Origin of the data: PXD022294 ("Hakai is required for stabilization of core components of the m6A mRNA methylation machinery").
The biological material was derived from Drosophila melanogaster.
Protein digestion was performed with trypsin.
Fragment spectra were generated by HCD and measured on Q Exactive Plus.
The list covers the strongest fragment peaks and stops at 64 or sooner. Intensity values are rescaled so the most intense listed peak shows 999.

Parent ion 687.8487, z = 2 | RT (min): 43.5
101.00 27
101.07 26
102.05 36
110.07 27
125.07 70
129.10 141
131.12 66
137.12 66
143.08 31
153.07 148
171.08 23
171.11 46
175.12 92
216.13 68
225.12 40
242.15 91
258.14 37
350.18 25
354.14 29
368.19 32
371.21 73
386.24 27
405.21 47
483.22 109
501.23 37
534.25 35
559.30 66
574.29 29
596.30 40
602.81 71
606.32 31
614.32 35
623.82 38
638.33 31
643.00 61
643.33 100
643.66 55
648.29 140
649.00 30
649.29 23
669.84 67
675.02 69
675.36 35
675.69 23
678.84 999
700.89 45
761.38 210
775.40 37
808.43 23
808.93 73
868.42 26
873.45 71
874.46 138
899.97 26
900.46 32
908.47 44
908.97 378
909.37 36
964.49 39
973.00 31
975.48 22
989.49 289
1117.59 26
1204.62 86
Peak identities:
175.12: y1 +R
405.21: y3 +TE
534.25: y4 +E
648.29: y5 +N
761.38: y6 +L
874.46: y7 +I
989.49: y8 +D
1117.59: y9 +K
559.30: y9^2
1204.62: y10 +S
602.81: y10^2
638.33: y11^2 +A
171.08: b2 +(ac)-GA
501.23: b5 +SKD
614.32: b6 +I
153.07: b2-18
368.19: b4-18
483.22: b5-18
596.30: b6-18
143.08: a2
678.84: p-18^2
216.13: SK internal
102.05: immonium E
Interpretation: (ac)-GASKDILNETER
Est. probability: 85%
PTMs: acetylation on the N-terminus
Calculated mass: 1373.6787 Da
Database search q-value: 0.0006
Observed mass: 1373.683 Da